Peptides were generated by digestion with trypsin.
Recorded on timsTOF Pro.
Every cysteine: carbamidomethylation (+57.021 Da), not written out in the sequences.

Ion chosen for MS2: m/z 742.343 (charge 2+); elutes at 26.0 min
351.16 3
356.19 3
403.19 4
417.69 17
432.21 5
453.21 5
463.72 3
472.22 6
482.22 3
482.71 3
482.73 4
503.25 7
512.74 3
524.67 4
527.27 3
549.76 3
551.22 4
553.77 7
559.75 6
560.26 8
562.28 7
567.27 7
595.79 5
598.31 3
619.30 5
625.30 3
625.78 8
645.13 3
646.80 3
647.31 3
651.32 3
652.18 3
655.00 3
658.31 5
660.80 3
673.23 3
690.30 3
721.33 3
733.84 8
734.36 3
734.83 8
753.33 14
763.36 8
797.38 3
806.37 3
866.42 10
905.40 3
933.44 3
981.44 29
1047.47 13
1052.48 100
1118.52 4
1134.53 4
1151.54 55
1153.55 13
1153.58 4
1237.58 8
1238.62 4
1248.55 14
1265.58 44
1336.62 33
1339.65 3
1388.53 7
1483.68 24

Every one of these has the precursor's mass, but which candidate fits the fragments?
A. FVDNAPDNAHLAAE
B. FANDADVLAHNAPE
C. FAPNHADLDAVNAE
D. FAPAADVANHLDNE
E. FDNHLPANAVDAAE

Candidate C, FAPNHADLDAVNAE.

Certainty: 99%
Fragment assignments:
356.19 → int(AVNA)
432.21 → y4
482.22 → b9-H2O++
482.71 → b9-NH3++
503.25 → y5
567.27 → b5
733.84 → p-NH3++
753.33 → b7
866.42 → b8
981.44 → b9
1052.48 → b10
1134.53 → b11-NH3
1151.54 → b11
1248.55 → b12-NH3
1265.58 → b12
1336.62 → b13
1483.68 → p